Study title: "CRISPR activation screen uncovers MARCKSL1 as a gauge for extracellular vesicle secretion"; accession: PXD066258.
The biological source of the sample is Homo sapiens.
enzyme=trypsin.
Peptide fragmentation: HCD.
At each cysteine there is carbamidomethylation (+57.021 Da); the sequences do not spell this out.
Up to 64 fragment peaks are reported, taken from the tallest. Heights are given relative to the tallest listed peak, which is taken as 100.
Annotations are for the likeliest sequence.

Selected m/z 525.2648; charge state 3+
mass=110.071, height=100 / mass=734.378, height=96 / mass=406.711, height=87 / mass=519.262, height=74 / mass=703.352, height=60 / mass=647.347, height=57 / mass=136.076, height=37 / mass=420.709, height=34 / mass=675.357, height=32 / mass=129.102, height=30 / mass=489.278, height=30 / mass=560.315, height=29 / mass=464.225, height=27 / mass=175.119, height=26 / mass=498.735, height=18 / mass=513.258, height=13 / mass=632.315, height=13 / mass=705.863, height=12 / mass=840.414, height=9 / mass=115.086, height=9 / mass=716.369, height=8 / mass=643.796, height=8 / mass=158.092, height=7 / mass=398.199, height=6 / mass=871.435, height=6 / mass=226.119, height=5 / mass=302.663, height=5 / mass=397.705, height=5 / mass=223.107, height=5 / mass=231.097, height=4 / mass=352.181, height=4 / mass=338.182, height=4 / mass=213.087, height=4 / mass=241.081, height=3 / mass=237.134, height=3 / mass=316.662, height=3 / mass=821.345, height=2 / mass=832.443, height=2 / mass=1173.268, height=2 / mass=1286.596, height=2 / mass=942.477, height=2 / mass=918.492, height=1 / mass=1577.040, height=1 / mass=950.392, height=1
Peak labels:
ion	m/z
y1	175.119
y5	489.278
y6	560.315
y7	647.347
y8	734.378
y9	871.435
y10	942.477
y14(2+)	705.863
b5	632.315
b5(2+)	316.662
b6	703.352
b6(2+)	352.181
b7	840.414
b7(2+)	420.709
b8(2+)	464.225
b13	1286.596
b13(2+)	643.796
y1-NH3	158.092
y8-H2O	716.369
b9-H2O(2+)	498.735
a2	223.107
a6	675.357
precursor-H2O(3+)	519.262
internal-PQ	226.119
immonium H	110.071
immonium Y	136.076
Rank 1: YSRPQAHSSASGGIR
Confidence: 0.99
Mods: none | Molecular formula: C65H104N24O22 | Monoisotopic mass: 1572.7757 Da | Error: -2.0 ppm | Explained intensity: 79% | Bond coverage: 9 of 14 | Neutral mass: 1572.773 Da | Order not shown by the fragments: S2-Q5, S11-G13